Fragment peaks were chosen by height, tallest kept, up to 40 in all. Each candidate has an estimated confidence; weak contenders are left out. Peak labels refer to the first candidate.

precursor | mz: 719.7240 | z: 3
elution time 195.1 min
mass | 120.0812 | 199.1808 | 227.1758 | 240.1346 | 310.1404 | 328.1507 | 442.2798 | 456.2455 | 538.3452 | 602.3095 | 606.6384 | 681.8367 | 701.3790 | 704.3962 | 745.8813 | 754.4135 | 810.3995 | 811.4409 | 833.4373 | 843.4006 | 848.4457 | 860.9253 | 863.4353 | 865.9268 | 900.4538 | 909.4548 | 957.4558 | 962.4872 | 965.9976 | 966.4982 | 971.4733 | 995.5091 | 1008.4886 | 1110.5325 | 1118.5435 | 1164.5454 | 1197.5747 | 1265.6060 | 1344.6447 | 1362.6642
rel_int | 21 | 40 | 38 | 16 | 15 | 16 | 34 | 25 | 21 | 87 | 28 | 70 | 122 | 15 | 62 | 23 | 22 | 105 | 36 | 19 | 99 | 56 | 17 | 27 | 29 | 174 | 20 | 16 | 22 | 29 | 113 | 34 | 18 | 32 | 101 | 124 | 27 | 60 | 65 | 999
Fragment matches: 538.35 = y4; 754.41 = y6 +SE; 811.44 = y7 +G; 971.47 = y8 +C(+57.02); 1118.54 = y9 +F; 1265.61 = y10 +F; 1362.66 = y11 +P; 681.84 = y11²⁺; 860.93 = y14²⁺ +TEK; 909.45 = y15²⁺ +P; 606.64 = y15³⁺; 966.00 = y16²⁺ +L; 227.18 = b2 +II; 745.88 = b13²⁺; 810.40 = b14²⁺ +E; 1344.64 = y11-H2O; 900.45 = y15-H2O²⁺; 199.18 = a2; 310.14 = int(PTE-H2O); 328.15 = int(PTE); 456.25 = int(PTEK); 120.08 = immonium F; 966.50 = y16²⁺ iso1
Top hit: IILPTEKPFFC(+57.02)GSELLHR
ID confidence: 99%
Calculated mass: 2156.1452 Da; Matched intensity: 74%; Bond coverage: 11 of 17; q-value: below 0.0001; Neutral mass: 2156.150 Da
Likely co-fragmented peptide: KIYDAIEESDFFVC(+57.02)PVAR/3 at m/z 720.36, with 442.28 = y4; 602.31 = y5; 701.38 = y6; 704.40 = b6; 833.44 = b7; 848.45 = y7; 962.49 = b8; 995.51 = y8; 1110.53 = y9; 1164.55 = b10; 1197.57 = y10

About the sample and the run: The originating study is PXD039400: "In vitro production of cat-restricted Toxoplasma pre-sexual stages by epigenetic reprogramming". Species in the dataset: Homo sapiens and Toxoplasma gondii RH. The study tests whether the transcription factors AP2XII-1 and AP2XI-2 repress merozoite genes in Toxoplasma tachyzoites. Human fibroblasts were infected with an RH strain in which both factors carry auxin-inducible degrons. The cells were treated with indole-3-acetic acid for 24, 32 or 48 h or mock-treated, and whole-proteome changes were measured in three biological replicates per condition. Digestion enzyme: trypsin. Mass spectrometer: Q Exactive HF.